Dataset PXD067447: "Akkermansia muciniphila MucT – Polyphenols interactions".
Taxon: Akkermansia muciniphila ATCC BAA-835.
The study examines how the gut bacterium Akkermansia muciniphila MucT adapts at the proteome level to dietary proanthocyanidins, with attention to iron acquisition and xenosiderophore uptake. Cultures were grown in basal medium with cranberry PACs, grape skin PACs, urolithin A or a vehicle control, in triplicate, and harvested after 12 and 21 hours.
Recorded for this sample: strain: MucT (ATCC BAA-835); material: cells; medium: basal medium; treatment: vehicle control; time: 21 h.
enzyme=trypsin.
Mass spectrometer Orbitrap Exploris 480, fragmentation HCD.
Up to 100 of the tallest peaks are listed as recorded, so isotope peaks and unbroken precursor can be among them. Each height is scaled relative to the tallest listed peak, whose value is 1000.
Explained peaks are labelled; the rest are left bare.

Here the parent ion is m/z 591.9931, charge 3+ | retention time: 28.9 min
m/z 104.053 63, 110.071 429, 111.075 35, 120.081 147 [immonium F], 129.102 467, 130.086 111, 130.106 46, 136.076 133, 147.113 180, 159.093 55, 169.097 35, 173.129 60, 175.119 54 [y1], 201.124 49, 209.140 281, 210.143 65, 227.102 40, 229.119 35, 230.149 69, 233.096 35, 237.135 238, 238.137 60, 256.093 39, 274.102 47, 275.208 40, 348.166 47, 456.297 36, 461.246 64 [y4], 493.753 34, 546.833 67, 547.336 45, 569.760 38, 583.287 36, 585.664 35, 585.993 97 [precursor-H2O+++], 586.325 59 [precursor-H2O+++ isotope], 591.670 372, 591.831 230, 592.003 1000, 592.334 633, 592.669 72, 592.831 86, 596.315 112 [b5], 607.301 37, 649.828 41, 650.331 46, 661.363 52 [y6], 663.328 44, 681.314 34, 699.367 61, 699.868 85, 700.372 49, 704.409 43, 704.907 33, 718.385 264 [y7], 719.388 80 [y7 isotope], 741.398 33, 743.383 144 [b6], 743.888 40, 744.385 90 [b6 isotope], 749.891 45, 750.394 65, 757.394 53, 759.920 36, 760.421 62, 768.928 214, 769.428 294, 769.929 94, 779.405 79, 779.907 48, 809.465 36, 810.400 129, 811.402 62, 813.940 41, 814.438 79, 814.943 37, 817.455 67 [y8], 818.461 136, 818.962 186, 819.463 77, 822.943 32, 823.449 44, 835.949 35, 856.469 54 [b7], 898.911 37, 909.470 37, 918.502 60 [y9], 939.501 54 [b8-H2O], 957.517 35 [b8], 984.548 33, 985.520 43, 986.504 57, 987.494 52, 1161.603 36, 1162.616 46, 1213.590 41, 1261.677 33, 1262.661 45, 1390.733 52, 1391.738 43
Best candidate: NREPVFITVGSLSAQR
Chance of being right: 99%
PTMs: none | Molecular formula: C77H128N24O24 | Theoretical neutral mass: 1772.9533 Da | Precursor error: +2.3 ppm | Matched intensity: 15% | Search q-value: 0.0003 | Protein match: Glycosyltransferase (Amuc_0944, B2UQP1) | Organism: Akkermansia muciniphila | Precursor neutral mass: 1772.957 Da